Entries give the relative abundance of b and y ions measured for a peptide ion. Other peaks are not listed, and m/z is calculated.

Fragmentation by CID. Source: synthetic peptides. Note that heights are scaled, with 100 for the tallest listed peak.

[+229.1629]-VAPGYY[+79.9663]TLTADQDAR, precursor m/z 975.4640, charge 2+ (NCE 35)
1550.652 ... 100 (y13)
400.276 ... 58 (b2)
1461.686 ... 34 (b11)
1453.599 ... 32 (y12)
329.239 ... 28 (b1)
489.242 ... 28 (y4)
1704.772 ... 26 (b13)
776.353 ... 18 (y7)
1621.689 ... 11 (y14)
675.306 ... 10 (y6)
604.269 ... 8 (y5)
811.348 ... 7 (y14²⁺)
1174.575 ... 7 (b8)
889.437 ... 6 (y8)
1233.515 ... 6 (y10)
717.413 ... 5 (b5)
960.443 ... 5 (b6)
990.485 ... 5 (y9)
1396.578 ... 5 (y11)
554.350 ... 4 (b4)
1346.660 ... 4 (b10)
1775.809 ... 4 (b14)
1061.491 ... 3 (b7)
1275.622 ... 2 (b9)
1589.745 ... 2 (b12)
361.183 ... 1 (y3)
497.328 ... 1 (b3)
727.303 ... 1 (y12²⁺)

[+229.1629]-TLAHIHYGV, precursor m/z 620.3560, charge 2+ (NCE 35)
451.774 ... 100 (b6²⁺)
533.306 ... 79 (b7²⁺)
765.482 ... 66 (b5)
561.817 ... 42 (b8²⁺)
588.314 ... 41 (y5)
652.398 ... 37 (b4)
475.230 ... 26 (y4)
515.339 ... 11 (b3)
902.541 ... 8 (b6)
326.703 ... 6 (b4²⁺)
383.245 ... 5 (b5²⁺)
338.171 ... 3 (y3)
444.302 ... 3 (b2)
725.373 ... 2 (y6)
331.218 ... 1 (b1)

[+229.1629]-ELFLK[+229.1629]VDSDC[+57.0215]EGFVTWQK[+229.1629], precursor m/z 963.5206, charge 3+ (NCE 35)
652.405 ... 100 (b7²⁺)
753.434 ... 78 (b9²⁺)
1000.016 ... 35 (b13²⁺)
1049.550 ... 35 (b14²⁺)
791.461 ... 33 (y4)
1585.752 ... 28 (y11)
897.971 ... 24 (b11²⁺)
926.482 ... 24 (b12²⁺)
1383.693 ... 23 (y9)
376.276 ... 20 (y1)
1094.620 ... 19 (y7)
890.530 ... 18 (y5)
1100.074 ... 18 (b15²⁺)
690.414 ... 16 (y3)
833.450 ... 16 (b10²⁺)
504.334 ... 14 (y2)
545.357 ... 13 (b5²⁺)
1209.132 ... 10 (y16²⁺)
594.891 ... 9 (b6²⁺)
850.893 ... 9 (y12²⁺)
1037.598 ... 9 (y6)
1079.056 ... 9 (y14²⁺)
1135.598 ... 9 (y15²⁺)
1223.662 ... 9 (y8)
900.427 ... 8 (y13²⁺)
359.213 ... 6 (b1)
472.297 ... 6 (b2)
619.365 ... 5 (b3)
732.449 ... 5 (b4)
1193.114 ... 5 (b16²⁺)
1257.143 ... 5 (b17²⁺)
692.350 ... 4 (y9²⁺)
695.921 ... 4 (b8²⁺)
1265.674 ... 4 (y17²⁺)
519.303 ... 3 (y6²⁺)
793.380 ... 3 (y11²⁺)
1303.803 ... 3 (b7)
1505.862 ... 3 (b9)
1799.847 ... 3 (y13)
1498.720 ... 1 (y10)
1665.892 ... 1 (b10)
1700.779 ... 1 (y12)

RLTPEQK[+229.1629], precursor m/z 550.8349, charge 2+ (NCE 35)
944.561 ... 100 (y6)
504.334 ... 89 (y2)
730.430 ... 77 (y4)
597.336 ... 67 (b5)
376.276 ... 55 (y1)
472.784 ... 30 (y6²⁺)
725.394 ... 24 (b6)
831.477 ... 23 (y5)
371.240 ... 21 (b3)
365.718 ... 17 (y4²⁺)
468.293 ... 14 (b4)
633.377 ... 14 (y3)
270.192 ... 11 (b2)
416.242 ... 11 (y5²⁺)
363.201 ... 5 (b6²⁺)
299.171 ... 3 (b5²⁺)
234.650 ... 2 (b4²⁺)

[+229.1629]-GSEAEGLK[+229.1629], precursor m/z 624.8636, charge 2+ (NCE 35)
546.381 ... 100 (y3)
703.346 ... 59 (b5)
376.276 ... 55 (y1)
503.266 ... 55 (b3)
746.461 ... 53 (y5)
873.452 ... 37 (b7)
574.303 ... 36 (b4)
675.424 ... 35 (y4)
489.360 ... 26 (y2)
760.367 ... 23 (b6)
875.504 ... 16 (y6)
374.224 ... 12 (b2)
962.536 ... 12 (y7)
287.192 ... 7 (b1)
438.255 ... 3 (y6²⁺)
338.216 ... 2 (y4²⁺)

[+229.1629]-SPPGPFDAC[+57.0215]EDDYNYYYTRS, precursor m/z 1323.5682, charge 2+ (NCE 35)
1165.471 ... 100 (y19²⁺)
1719.659 ... 32 (y13)
1129.495 ... 24 (y8)
927.477 ... 18 (b7)
1244.522 ... 17 (y9)
1517.642 ... 15 (b12)
1402.615 ... 10 (b11)
1271.047 ... 9 (b19²⁺)
1116.944 ... 6 (y18²⁺)
1359.549 ... 4 (y10)
689.325 ... 3 (y5)
1287.588 ... 3 (b10)
1957.811 ... 3 (b15)
526.262 ... 2 (y4)
852.389 ... 2 (y6)
966.432 ... 2 (y7)
1068.418 ... 2 (y17²⁺)
1488.591 ... 2 (y11)
1648.622 ... 2 (y12)
1794.748 ... 2 (b14)
1834.686 ... 2 (y14)
568.329 ... 1 (b4)
812.450 ... 1 (b6)
998.514 ... 1 (b8)
1158.545 ... 1 (b9)
1680.705 ... 1 (b13)

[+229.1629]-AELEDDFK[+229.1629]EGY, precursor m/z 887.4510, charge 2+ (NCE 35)
872.472 ... 100 (y5)
787.404 ... 90 (b5)
902.430 ... 89 (b6)
768.403 ... 74 (b9²⁺)
796.914 ... 65 (b10²⁺)
987.498 ... 63 (y6)
703.882 ... 54 (b8²⁺)
1344.652 ... 31 (y9)
430.250 ... 30 (b2)
672.377 ... 29 (b4)
1102.525 ... 27 (y7)
543.334 ... 21 (b3)
725.403 ... 20 (y4)
1231.568 ... 19 (y8)
1473.695 ... 12 (y10)
1049.499 ... 11 (b7)
301.207 ... 7 (b1)
737.351 ... 3 (y10²⁺)

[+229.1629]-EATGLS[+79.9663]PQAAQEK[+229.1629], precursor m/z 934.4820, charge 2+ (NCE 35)
1000.562 ... 100 (y7)
704.414 ... 14 (y4)
701.403 ... 11 (b5)
775.451 ... 11 (y5)
903.510 ... 11 (y6)
376.276 ... 9 (y1)
868.401 ... 9 (b6)
359.213 ... 7 (b1)
430.250 ... 7 (b2)
588.319 ... 7 (b4)
633.377 ... 7 (y3)
505.318 ... 5 (y2)
531.298 ... 5 (b3)
1164.550 ... 5 (b9)
1167.561 ... 5 (y8)
1235.587 ... 4 (b10)
1337.666 ... 4 (y10)
1492.688 ... 4 (b12)
719.861 ... 3 (y11²⁺)
1093.513 ... 3 (b8)
1363.646 ... 2 (b11)
1438.714 ... 2 (y11)
1509.751 ... 2 (y12)

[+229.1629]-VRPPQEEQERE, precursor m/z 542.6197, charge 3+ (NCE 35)
661.849 ... 100 (b9²⁺)
533.298 ... 73 (b7²⁺)
468.777 ... 54 (b6²⁺)
522.733 ... 50 (y8²⁺)
597.327 ... 49 (b8²⁺)
690.305 ... 26 (y5)
304.162 ... 20 (y2)
561.263 ... 19 (y4)
571.260 ... 19 (y9²⁺)
819.348 ... 17 (y6)
485.340 ... 12 (b2)
649.310 ... 10 (y10²⁺)
404.256 ... 9 (b5²⁺)
433.204 ... 8 (y3)
474.207 ... 6 (y7²⁺)
329.239 ... 5 (b1)
340.226 ... 5 (b4²⁺)
243.174 ... 4 (b2²⁺)
582.393 ... 3 (b3)
679.445 ... 3 (b4)
410.178 ... 2 (y6²⁺)
947.406 ... 2 (y7)
1044.459 ... 2 (y8)
291.700 ... 1 (b3²⁺)
345.656 ... 1 (y5²⁺)
739.899 ... 1 (b10²⁺)
807.504 ... 1 (b5)
936.546 ... 1 (b6)
1065.589 ... 1 (b7)